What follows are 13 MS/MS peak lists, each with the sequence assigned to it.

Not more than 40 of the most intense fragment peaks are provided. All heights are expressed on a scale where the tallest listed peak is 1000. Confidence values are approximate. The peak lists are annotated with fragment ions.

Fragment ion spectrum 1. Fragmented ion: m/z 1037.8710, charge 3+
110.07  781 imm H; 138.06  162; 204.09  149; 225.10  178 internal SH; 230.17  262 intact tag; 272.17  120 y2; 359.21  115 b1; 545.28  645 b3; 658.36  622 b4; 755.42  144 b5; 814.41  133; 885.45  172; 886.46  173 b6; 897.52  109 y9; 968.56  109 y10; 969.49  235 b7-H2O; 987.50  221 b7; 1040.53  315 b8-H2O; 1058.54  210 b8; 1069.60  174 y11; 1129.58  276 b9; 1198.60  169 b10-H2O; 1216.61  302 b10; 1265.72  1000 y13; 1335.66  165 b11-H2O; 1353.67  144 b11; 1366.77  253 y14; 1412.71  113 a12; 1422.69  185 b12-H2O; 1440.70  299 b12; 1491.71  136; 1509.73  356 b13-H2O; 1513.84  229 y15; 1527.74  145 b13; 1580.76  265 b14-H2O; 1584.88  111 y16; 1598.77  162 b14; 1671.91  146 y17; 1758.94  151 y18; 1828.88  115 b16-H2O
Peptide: (tmt)-EADLPMTAASHSSAFTPVTAAASPVSLPR - confident
Error: +0.1 ppm
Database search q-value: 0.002
Organism: Homo sapiens
Order taken from the database: A2-D3, P17-V18, A21-L27, P28-R29

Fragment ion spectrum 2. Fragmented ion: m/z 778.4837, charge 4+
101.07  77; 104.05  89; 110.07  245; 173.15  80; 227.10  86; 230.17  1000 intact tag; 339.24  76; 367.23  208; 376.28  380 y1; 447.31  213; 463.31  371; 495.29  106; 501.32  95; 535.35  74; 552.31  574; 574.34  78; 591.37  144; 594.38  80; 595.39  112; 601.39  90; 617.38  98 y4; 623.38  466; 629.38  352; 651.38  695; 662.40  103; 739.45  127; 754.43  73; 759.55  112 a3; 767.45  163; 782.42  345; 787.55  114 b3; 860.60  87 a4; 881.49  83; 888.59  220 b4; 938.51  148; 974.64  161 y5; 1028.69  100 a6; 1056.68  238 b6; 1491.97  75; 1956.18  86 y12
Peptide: (tmt)-K(tmt)SLTPAVPVESK(tmt)PDK(tmt)PSGK(tmt) - probable
Error: -1.0 ppm
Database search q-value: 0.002
Organism: Homo sapiens
Order taken from the database: K1-L3, P5-A6, P8-D14, P16-G18

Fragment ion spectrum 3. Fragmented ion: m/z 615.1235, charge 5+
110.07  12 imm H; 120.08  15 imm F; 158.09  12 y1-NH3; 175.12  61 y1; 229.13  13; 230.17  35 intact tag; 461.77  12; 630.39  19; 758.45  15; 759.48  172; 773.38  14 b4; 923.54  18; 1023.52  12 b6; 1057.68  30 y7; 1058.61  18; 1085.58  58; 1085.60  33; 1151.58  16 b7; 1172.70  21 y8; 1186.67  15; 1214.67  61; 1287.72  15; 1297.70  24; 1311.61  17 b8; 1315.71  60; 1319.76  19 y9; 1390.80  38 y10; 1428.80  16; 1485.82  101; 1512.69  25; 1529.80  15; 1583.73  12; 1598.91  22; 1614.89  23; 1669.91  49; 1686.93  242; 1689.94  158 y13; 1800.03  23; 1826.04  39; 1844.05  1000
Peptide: (tmt)-YQDHLHQC(cam)AEAVAFDQNALVK(tmt)R - probable
Error: -0.0 ppm
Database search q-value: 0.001
Organism: Homo sapiens
Order taken from the database: Y1-H4, L5-H6, E10-V12, Q16-K21

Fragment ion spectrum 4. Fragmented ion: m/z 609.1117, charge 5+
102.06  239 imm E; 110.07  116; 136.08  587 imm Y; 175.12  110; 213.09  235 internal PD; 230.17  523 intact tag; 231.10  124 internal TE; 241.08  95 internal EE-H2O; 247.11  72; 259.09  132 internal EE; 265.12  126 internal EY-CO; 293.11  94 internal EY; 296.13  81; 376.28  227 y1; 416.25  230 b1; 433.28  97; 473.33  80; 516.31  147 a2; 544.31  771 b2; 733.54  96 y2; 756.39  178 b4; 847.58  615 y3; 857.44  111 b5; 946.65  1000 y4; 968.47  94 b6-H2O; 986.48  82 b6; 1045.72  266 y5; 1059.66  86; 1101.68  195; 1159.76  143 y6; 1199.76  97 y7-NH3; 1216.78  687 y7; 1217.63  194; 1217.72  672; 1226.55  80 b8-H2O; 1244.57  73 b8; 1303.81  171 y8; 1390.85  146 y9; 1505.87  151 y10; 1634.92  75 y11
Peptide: (tmt)-WQPDTEEEYEDSSGNVVNK(tmt)K(tmt) - confident
Error: -0.4 ppm
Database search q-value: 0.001
Organism: Homo sapiens
Order taken from the database: P3-D4

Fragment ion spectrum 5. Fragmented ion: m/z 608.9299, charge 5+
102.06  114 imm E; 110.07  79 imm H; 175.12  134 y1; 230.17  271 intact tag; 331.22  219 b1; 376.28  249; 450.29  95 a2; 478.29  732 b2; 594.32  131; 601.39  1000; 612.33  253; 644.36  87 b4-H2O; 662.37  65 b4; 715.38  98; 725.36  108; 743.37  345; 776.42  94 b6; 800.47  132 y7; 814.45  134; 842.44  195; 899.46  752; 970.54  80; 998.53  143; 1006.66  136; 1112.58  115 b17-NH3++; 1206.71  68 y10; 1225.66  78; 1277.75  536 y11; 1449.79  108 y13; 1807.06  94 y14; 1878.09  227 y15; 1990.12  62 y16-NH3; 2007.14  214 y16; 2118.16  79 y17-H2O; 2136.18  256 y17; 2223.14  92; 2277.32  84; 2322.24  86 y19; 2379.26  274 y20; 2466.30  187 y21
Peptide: (tmt)-TFPSGGEEEAK(tmt)GDAHLRPTSLVQR - confident
Error: -0.4 ppm
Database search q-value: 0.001
Organism: Homo sapiens
Order taken from the database: G12-D13, H15-R17, P18-Q23

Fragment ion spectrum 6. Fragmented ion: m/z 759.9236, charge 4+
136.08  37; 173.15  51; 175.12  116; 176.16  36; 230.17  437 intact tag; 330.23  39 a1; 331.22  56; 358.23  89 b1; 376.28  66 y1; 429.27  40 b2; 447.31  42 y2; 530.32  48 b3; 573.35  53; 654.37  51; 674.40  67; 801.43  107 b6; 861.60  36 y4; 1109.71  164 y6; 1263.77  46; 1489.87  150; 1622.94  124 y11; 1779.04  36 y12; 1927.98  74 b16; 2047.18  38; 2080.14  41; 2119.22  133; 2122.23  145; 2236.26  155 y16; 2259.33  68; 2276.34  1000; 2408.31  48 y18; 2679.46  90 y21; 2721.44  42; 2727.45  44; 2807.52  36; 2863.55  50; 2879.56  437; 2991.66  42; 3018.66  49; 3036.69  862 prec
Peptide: (tmt)-QATVGDINTERPGMLDFTGK(tmt)AK(tmt) - confident
Error: -1.0 ppm
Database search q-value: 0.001
Organism: Homo sapiens
Order taken from the database: G5-D6, I7-E10, P12-D16, F17-T18, G19-K20

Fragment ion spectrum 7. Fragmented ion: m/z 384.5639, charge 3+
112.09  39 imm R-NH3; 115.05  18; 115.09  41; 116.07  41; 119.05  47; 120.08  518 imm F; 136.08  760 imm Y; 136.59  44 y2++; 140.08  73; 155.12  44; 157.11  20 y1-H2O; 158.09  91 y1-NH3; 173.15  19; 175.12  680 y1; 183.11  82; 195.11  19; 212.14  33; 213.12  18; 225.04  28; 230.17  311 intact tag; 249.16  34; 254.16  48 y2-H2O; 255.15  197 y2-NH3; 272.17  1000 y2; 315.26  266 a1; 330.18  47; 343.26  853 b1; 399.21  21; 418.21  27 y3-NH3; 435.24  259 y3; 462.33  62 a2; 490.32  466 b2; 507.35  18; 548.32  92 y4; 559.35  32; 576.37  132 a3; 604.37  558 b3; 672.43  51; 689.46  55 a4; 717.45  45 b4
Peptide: (tmt)-IFNLYPR - confident
Error: -0.3 ppm
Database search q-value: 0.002
Order taken from the database: none

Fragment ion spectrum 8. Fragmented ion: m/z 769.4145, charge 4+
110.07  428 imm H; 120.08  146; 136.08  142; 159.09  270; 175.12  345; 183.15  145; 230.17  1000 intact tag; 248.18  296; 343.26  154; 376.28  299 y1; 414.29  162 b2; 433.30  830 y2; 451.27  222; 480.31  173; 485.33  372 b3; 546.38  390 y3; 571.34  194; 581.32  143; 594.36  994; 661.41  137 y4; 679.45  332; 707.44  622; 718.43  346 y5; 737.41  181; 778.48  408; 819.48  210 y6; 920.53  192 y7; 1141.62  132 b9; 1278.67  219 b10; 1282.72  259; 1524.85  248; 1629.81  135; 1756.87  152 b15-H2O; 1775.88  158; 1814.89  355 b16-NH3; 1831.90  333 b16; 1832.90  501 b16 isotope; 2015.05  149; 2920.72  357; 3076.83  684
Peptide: (tmt)-ALAPADLMEHHSGSQGPLLTTGDLGK(tmt) - probable
Error: +0.5 ppm
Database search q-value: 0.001
Organism: Homo sapiens
Order taken from the database: A1-L2, P4-E9, H11-G16, P17-L19

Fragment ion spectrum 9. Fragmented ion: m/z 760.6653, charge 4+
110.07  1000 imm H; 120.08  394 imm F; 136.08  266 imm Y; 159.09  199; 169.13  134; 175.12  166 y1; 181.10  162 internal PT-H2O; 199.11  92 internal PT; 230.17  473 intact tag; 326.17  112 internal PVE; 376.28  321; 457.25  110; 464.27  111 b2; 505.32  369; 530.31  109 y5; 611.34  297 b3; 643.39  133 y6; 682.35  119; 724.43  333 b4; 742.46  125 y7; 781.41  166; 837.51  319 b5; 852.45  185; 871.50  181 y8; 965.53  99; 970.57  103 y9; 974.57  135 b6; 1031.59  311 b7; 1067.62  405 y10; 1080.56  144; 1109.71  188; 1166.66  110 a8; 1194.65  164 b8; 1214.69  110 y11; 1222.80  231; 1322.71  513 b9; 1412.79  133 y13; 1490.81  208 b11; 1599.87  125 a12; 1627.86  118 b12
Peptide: (tmt)-YAFLLHGYQPAHPTFPVEVLINAGR - confident
Error: -0.4 ppm
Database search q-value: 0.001
Organism: Homo sapiens
Order taken from the database: Y1-A2, P10-A11, P13-T14, I21-G24

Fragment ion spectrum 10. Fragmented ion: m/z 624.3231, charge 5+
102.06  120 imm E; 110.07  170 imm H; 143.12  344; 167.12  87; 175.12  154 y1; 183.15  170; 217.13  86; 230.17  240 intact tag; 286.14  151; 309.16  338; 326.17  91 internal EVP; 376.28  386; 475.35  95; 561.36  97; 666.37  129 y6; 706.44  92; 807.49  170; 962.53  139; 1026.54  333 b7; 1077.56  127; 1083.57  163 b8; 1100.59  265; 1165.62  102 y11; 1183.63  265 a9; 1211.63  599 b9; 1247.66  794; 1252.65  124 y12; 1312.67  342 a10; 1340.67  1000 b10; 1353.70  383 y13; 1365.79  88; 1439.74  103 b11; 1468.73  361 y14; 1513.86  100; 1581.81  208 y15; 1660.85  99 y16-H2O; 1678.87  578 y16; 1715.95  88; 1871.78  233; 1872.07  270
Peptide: (tmt)-DRPLEADGQEVPLDTSGSQARPHLSGR - probable
Error: -0.3 ppm
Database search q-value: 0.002
Organism: Homo sapiens
Order taken from the database: D1-D7, G17-R21, P22-G26

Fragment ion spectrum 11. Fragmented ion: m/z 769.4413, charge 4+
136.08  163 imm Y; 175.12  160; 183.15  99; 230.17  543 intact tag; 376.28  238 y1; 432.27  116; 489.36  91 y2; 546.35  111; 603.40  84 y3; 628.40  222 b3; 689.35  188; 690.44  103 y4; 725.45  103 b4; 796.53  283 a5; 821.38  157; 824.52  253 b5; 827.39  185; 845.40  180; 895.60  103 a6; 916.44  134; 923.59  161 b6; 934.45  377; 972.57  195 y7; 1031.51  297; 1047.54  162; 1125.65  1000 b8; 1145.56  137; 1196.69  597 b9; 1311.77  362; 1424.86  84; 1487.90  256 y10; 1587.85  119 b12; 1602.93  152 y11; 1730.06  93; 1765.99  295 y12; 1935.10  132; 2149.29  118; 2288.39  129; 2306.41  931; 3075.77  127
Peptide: (tmt)-RLEPVVSDAIYDSK(tmt)APNASNLK(tmt) - confident
Error: -0.6 ppm
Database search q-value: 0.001
Organism: Homo sapiens
Order taken from the database: R1-E3, S7-D8, S13-A15, P16-A18

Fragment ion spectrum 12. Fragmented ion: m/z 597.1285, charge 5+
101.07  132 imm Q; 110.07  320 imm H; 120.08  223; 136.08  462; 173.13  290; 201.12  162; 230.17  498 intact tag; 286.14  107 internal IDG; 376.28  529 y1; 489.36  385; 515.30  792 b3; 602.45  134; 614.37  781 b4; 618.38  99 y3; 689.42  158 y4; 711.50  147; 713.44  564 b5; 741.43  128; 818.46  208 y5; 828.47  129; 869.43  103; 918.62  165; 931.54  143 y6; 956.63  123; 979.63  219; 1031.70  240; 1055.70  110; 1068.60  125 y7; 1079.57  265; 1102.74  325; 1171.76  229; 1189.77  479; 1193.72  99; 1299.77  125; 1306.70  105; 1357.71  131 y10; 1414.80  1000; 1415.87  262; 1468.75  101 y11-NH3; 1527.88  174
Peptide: (tmt)-IGDVVLSIDGINAQGMTHLEAQNK(tmt) - probable
Error: +0.1 ppm
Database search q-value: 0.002
Organism: Homo sapiens
Order taken from the database: I1-D3, L6-Q14, G15-T17, Q22-N23

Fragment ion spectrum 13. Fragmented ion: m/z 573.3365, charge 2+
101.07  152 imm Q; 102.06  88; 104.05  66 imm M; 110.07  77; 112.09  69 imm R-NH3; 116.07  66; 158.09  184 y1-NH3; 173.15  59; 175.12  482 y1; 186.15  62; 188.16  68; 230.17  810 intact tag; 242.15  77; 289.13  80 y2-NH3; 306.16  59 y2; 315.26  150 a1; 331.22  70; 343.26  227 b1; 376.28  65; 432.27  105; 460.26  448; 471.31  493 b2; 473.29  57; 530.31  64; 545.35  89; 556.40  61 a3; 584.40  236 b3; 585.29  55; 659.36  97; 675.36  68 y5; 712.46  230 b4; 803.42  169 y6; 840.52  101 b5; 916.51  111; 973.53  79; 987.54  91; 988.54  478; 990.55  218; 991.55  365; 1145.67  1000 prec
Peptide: (tmt)-LQLQQMR - confident
Error: -0.4 ppm
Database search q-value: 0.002
Organism: Homo sapiens
Order taken from the database: none

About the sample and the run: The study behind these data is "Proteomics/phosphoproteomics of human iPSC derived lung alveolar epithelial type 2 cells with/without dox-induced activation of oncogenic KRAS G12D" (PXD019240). The analysed material came from Homo sapiens. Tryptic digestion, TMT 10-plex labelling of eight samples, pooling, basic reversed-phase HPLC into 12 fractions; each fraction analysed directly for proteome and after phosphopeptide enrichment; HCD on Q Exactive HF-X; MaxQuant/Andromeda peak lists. Proteins were proteolysed with trypsin. Instrument: Q Exactive HF-X. Where isotope peaks gave a fragment's charge, it was converted to its singly charged m/z.